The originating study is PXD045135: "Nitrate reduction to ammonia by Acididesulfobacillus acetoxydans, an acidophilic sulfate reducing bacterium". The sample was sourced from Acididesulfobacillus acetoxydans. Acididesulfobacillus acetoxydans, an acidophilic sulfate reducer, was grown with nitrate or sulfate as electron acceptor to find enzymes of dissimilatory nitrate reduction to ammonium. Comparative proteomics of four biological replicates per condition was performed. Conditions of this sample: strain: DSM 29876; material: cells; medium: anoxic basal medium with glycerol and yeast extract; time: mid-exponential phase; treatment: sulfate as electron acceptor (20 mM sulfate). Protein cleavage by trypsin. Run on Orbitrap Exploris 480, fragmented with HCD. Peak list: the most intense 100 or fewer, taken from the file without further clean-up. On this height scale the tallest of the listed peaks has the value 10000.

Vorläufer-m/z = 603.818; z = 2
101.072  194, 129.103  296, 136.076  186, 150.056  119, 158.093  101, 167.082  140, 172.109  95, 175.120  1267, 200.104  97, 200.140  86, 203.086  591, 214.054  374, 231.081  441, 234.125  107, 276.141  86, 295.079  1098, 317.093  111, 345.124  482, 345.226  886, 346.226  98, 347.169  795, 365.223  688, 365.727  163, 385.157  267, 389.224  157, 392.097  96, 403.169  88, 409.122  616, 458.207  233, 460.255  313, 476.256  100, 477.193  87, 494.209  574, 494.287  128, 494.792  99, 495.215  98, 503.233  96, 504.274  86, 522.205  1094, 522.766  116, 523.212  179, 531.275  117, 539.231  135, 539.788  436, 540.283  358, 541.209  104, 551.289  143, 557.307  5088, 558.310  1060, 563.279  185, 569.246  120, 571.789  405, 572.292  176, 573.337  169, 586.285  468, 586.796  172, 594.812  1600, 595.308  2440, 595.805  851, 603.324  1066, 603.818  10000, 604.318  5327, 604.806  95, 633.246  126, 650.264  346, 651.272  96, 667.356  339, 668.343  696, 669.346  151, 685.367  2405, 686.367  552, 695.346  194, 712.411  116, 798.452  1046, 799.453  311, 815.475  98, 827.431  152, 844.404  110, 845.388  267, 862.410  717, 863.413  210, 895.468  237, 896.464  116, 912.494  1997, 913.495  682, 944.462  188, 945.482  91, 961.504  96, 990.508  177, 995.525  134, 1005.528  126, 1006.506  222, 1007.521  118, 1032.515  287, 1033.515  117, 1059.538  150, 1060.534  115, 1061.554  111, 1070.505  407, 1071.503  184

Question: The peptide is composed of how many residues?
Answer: Peptide length = 10 residues.

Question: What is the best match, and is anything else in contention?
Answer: QAYDRLDVAR
Match probability: 0.99

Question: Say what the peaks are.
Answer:
* 101.072 = a1
* 136.076 = imm(Y)
* 158.093 = y1-17
* 172.109 = a2
* 175.120 = y1
* 200.104 = b2
* 345.226 = y3
* 346.226 = y3 iso1
* 365.223 = y6^2
* 365.727 = y6^2 iso1
* 460.255 = y4
* 504.274 = y8^2
* 531.275 = y9-17^2
* 539.788 = y9^2
* 573.337 = y5
* 594.812 = p-18^2
* 595.308 = p-17^2
* 595.805 = p-17^2 iso1
* 603.818 = p^2
* 604.318 = p^2 iso1
* 712.411 = y6-17
* 844.404 = b7-18
* 845.388 = b7-17
* 862.410 = b7
* 863.413 = b7 iso1
* 990.508 = y8-17
* 1032.515 = b9
* 1033.515 = b9 iso1

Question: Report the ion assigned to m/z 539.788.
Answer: m/z 539.788 is identified as y9^2, representing the last 9 residues (AYDRLDVAR), charge 2+.

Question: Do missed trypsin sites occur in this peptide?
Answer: 1, located after R5.

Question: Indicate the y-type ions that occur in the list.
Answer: y1, y3, y4, y5, y6, y8 and y9.

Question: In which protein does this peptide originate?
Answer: Exonuclease SbcCD, C subunit (DEACI_0471, A0A8S0X548), residues 804 to 813.